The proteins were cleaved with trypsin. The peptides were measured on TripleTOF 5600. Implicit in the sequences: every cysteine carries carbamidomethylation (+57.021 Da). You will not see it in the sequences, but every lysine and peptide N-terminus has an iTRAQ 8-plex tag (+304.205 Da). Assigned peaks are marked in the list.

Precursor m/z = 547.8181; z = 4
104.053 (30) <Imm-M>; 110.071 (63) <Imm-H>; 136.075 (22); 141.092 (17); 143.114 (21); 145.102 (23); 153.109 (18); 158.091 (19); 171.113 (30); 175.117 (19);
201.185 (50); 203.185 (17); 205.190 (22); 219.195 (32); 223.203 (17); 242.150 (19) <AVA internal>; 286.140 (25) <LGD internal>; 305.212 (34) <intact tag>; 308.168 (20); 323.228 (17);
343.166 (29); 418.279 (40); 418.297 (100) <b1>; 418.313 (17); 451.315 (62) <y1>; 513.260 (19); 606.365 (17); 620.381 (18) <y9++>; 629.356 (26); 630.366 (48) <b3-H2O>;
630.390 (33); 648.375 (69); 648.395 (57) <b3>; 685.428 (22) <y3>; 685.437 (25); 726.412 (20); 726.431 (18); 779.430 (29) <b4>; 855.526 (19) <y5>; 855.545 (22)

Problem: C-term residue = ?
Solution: Lysine (K)

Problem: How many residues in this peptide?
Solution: Its length is 15 residues.

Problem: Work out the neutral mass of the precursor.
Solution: 2187.243 Da. Working: subtract the proton mass 1.00728 from the m/z, then multiply by 4.

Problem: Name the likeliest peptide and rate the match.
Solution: IETMLGDVAVAVHPK (0.99)

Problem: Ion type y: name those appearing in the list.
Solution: y1, y3, y5 and y9.

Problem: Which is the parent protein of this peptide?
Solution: Valine--tRNA ligase (VARS1, A0ABI7Y7N7), residues 539 to 553.

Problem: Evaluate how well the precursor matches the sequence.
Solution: By calculation the m/z is 547.8209, which means an error of -5.2 ppm.